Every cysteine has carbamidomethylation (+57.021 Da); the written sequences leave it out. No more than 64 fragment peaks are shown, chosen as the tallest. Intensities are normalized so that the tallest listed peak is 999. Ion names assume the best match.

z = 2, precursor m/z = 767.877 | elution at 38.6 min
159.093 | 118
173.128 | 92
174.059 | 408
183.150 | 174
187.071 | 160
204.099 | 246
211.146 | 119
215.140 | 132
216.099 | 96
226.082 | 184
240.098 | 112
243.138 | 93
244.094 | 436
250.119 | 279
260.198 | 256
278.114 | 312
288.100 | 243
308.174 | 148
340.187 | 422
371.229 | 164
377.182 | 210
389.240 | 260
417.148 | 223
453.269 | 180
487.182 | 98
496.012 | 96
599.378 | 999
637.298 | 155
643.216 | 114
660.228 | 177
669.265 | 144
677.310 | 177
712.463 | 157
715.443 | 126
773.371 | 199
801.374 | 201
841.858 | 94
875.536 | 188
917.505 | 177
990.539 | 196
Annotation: 260.198 [y(2) +IK], 389.240 [y(3) +E], 599.378 [y(5) +PI], 712.463 [y(6) +L], 875.536 [y(7) +Y], 990.539 [y(8) +D], 174.059 [b(1) +[+42.0106]-M], 288.100 [b(2) +N], 417.148 [b(3) +E], 660.228 [b(5) +QD], 371.229 [y(3)-H2O], 340.187 [internal PIE], 453.269 [internal LPIE], 487.182 [internal NEQD]
Proposed peptide: [+42.0106]-MNEQDYLPIEIK - 99%
Molecular formula: C68H107N15O23S | Cleavages seen: 9 of 11 | Neutral mass: 1533.739 Da

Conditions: Recorded for this sample: organism: Plasmodium falciparum; strain: NF54; extract: streptavidin pull-down of biotinylated proteins; method: nanoLC-MS/MS Orbitrap Exploris 480 DDA positive mode. The protein sample was treated with trypsin for digestion. How were the ions fragmented? By HCD.